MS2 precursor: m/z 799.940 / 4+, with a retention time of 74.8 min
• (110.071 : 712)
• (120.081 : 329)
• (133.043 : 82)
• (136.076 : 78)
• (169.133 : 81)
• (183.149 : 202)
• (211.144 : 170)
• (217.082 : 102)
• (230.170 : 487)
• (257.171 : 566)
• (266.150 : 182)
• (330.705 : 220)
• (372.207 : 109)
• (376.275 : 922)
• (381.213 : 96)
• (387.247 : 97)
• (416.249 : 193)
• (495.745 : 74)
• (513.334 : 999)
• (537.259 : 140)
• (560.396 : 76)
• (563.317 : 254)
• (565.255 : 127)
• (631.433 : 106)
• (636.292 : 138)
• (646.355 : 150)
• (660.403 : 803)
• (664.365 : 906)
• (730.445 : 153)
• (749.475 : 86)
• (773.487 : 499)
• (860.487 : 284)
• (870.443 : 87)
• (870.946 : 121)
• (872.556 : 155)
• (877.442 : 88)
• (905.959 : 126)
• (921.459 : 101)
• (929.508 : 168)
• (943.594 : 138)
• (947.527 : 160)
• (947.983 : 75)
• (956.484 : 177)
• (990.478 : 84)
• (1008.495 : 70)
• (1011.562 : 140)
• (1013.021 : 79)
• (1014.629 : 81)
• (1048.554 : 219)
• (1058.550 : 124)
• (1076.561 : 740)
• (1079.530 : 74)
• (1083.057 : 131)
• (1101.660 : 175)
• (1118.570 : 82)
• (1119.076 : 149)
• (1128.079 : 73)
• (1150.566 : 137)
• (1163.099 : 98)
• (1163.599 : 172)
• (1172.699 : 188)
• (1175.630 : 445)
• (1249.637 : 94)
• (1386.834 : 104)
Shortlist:
1. [TMT6plex]-WFTPVSEVPLC[Carbamidomethyl]GHATLASAAVLFHK[TMT6plex]	firm, 99%
Modified residues: a TMT 6/10/11-plex tag on the N-terminus, carbamidomethylation on C11 and a TMT 6/10/11-plex tag on K25
Molecular formula: C144[13C]8H232N34[15N]2O37S
Explained intensity: 86%
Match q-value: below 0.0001
Source protein: Phenazine biosynthesis-like domain-containing protein 1 (Pbld1, Q9DCG6)
Species: Mus musculus
Residues the ladder does not order: P4-V5, P9-H13
Ions assigned:
110.07  immonium H
120.08  immonium F
133.04  immonium C(cam)
183.15  int(PL-CO)
211.14  int(PL)
217.08  int(SE)
230.17  intact tag
257.17  y2 2+
330.71  y3 2+
376.28  y1
387.25  y4 2+
416.25  b1
513.33  y2
563.32  b2
565.26  int(PLC[Carbamidomethyl]GH)
636.29  int(PLC[Carbamidomethyl]GHA)
646.36  b3-H2O
660.40  y3
664.37  b3
773.49  y4
860.49  b5
870.44  b13 2+
870.95  b13 2+ iso1
872.56  y5
905.96  b14 2+
929.51  b6-H2O
943.59  y6
947.53  b6
956.48  b15 2+
1011.56  y17 2+
1013.02  b16 2+
1014.63  y7
1048.55  b17 2+
1058.55  b7-H2O
1076.56  b7
1083.06  b18-H2O 2+
1101.66  y8
1118.57  b19-H2O 2+
1119.08  b19-H2O 2+ iso1
1163.10  b20 2+
1163.60  b20 2+ iso1
1172.70  y9
1175.63  b8
1386.83  y11

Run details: Taxon: Mus musculus. Digestion protease: trypsin. MS/MS on Orbitrap Exploris 240, fragmentation by HCD.